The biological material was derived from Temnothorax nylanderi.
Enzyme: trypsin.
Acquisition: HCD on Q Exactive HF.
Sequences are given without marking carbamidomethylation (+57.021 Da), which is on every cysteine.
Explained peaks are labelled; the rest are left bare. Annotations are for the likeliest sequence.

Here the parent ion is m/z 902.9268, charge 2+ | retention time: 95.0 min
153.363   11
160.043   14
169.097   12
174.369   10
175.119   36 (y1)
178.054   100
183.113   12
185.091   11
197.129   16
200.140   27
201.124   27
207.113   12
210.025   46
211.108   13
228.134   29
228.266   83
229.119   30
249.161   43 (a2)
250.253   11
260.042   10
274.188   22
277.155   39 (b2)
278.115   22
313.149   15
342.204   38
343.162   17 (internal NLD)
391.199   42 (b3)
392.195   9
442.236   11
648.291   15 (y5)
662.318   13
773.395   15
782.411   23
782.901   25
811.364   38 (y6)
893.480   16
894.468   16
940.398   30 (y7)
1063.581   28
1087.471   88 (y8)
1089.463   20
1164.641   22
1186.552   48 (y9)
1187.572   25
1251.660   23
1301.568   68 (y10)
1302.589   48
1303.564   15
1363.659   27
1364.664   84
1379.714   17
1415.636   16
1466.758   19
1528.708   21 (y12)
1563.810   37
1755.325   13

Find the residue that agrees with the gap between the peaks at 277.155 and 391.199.
Observed difference: 114.044. Matching residue: asparagine (N). Residue mass: 114.043.

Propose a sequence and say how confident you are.
1. LYNLDVFEYETNER (prob. 99%)